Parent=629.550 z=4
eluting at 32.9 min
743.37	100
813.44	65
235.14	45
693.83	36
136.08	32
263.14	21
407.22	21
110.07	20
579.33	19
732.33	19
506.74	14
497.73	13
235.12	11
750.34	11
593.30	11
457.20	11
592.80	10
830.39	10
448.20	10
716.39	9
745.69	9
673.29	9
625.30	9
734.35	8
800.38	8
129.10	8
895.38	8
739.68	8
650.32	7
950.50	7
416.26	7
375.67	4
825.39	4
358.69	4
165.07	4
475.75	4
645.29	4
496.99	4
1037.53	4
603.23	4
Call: YM[Oxidation]GHGGKPWVSDFSHPHYLAGR, probability 0.90
Modifications: oxidation on M2
Chemical formula: C115H159N33O30S
Intensity explained: 63%
Species: Homo sapiens
Fragment annotation:
743.37	100 y13²⁺
813.44	65 y7
235.14	45 unknown
693.83	36 y12²⁺
136.08	32 imm Y
263.14	21 unknown
407.22	21 y7²⁺
110.07	20 imm H
579.33	19 y5
732.33	19 unknown
506.74	14 unknown
497.73	13 unknown
235.12	11 int HP
750.34	11 unknown
593.30	11 y10²⁺ 13C
457.20	11 unknown
592.80	10 y10²⁺
830.39	10 unknown
448.20	10 unknown
716.39	9 y6
745.69	9 unknown
673.29	9 unknown
625.30	9 precursor-NH3⁴⁺
734.35	8 y13-H2O²⁺
800.38	8 unknown
129.10	8 unknown
895.38	8 unknown
739.68	8 unknown
650.32	7 y11²⁺
950.50	7 y8
416.26	7 y4
375.67	4 unknown
825.39	4 unknown
358.69	4 y6²⁺
165.07	4 unknown
475.75	4 y8²⁺
645.29	4 unknown
496.99	4 unknown
1037.53	4 y9
603.23	4 unknown

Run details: The sample originates from Homo sapiens. These are HCD spectra.